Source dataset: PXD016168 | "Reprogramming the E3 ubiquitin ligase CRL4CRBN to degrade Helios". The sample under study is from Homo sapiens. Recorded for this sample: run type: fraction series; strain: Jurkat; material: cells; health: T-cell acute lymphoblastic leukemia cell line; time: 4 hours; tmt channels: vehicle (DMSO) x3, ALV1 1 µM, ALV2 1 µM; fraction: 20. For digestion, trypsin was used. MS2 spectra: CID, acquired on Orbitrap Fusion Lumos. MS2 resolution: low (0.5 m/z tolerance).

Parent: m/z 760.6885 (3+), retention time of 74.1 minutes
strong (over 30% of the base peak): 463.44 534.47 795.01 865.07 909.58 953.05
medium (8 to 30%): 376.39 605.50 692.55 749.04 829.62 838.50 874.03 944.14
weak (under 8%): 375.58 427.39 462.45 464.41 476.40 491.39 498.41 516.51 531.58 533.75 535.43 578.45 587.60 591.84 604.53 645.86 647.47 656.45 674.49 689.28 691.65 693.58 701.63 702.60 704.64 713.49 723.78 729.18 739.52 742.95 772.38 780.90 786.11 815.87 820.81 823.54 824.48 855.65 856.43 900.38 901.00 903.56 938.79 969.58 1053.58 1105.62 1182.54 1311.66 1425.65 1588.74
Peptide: [+229.1629]-NFSNMDDEENYSAASK[+229.1629]
Match probability: 99%
Mods: a TMT 6/10/11-plex tag on the N-terminus and a TMT 6/10/11-plex tag on K16; Chemical formula: C90[13C]8H148N22[15N]2O36S; Monoisotopic mass: 2279.0418 Da; Precursor error: +0.8 ppm; Share of listed intensity explained: 84%; Protein: Centromere/kinetochore protein zw10 homolog (ZW10, O43264); Position in protein: 609-624; Organism: Homo sapiens; Observed mass: 2279.044 Da
Fragment assignments: y1 at 376.39 | y2 at 463.44 | y2 isotope at 464.41 | b2 at 491.39 | y3-H2O at 516.51 | y3 at 534.47 | y3 isotope at 535.43 | b3 at 578.45 | y4-H2O at 587.60 | b8++ at 591.84 | y4 at 605.50 | b9++ at 656.45 | y5 at 692.55 | y5 isotope at 693.58 | b10-H2O++ at 704.64 | b10++ at 713.49 | y12++ or b11++ at 795.01 | b5 at 823.54 | b5 isotope at 824.48 | b12-H2O++ at 829.62 | b12++ at 838.50 | y6 at 855.65 | b13-H2O++ at 865.07 | b13++ at 874.03 | b14++ at 909.58 | b15-H2O++ at 944.14 | b15++ at 953.05 | b7 at 1053.58 | b8 at 1182.54 | b9 at 1311.66 | b10 at 1425.65